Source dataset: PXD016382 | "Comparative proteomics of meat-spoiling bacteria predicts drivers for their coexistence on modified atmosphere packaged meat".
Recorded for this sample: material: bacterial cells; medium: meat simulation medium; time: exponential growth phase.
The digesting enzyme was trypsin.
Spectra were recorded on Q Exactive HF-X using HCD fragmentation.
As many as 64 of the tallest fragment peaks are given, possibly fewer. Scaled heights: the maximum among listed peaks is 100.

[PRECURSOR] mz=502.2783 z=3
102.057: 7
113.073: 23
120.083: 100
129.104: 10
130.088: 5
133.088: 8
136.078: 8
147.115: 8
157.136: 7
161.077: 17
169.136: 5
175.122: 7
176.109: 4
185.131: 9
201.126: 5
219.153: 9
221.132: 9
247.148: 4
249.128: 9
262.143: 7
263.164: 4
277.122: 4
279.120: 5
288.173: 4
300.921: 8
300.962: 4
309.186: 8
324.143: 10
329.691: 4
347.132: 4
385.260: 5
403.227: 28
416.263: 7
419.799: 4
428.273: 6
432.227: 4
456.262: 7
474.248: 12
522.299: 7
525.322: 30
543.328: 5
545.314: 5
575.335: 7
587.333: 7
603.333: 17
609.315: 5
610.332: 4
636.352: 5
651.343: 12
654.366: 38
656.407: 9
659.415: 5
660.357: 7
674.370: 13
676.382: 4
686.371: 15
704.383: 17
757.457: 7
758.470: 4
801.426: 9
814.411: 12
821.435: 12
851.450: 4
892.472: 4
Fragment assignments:
  102.057 immonium E
  120.083 immonium F
  175.122 y1
  263.164 y5++
  385.260 y3
  456.262 b4
  525.322 y5
  575.335 a5
  603.333 b5
  609.315 b11++
  636.352 y6-H2O
  654.366 y6
  676.382 a6
  686.371 b6-H2O
  704.383 b6
  851.450 b7
Best hit: IRDAFTFEGT[Dehydrated]PIR
Estimated probability: 75%
Other candidates: IRDAFTFE[Dehydrated]GTPIR - 10%
Same sequence; the site is what is uncertain.